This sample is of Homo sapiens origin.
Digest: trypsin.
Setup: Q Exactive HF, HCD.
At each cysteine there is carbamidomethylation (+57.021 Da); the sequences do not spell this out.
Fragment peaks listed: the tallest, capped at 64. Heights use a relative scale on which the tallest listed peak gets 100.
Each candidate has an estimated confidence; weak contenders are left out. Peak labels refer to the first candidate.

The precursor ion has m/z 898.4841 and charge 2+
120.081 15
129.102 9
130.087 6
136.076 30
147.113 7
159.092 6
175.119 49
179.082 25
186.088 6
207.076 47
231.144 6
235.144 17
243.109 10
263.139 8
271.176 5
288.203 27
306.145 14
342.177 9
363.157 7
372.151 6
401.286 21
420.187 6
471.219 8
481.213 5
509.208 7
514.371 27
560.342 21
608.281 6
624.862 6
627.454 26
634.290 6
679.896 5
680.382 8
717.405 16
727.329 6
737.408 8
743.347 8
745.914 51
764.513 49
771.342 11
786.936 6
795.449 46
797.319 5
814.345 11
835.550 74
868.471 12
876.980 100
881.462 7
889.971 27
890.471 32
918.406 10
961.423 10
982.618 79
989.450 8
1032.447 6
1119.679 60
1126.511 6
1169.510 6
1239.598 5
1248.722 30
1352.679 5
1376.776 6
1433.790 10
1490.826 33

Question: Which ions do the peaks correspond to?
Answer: imm(F) = 120.081, imm(Y) = 136.076, y1 = 175.119, a1 = 179.082, internal GQ = 186.088, b1 = 207.076, internal GGQ = 243.109, y2-NH3 = 271.176, y2 = 288.203, b2 = 306.145, internal VGGQ = 342.177, internal GGQE = 372.151, y3 = 401.286, b4 = 420.187, b8 2+ = 481.213, y4 = 514.371, y9 2+ = 560.342, y10 2+ = 624.862, y5 = 627.454, y11-NH3 2+ = 680.382, y12 2+ = 717.405, y13-NH3 2+ = 737.408, y13 2+ = 745.914, y6 = 764.513, y14-NH3 2+ = 786.936, y14 2+ = 795.449, b7-NH3 = 797.319, b7 = 814.345, y7 = 835.550, precursor-NH3 2+ = 889.971, precursor-NH3 2+ M+1 = 890.471, b8 = 961.423, y8 = 982.618, b9 = 1032.447, y9 = 1119.679, b10 = 1169.510, y10 = 1248.722, y11 = 1376.776, y12 = 1433.790, y13 = 1490.826

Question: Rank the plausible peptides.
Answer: (carb)-YVGGQEHFAHLLILR
Estimated confidence: 90%
Runners-up: none found

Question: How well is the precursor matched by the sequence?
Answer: The deviation from the calculated m/z of 898.4837 is +0.4 ppm.

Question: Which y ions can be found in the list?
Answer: y1, y2, y3, y4, y5, y6, y7, y8, y9, y10, y11, y12, y13 and y14.

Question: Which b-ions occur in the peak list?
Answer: b1, b2, b4, b7, b8, b9 and b10.

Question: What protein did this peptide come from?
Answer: Alpha-1-acid glycoprotein 1 (ORM1, P02763), residues 109 to 123.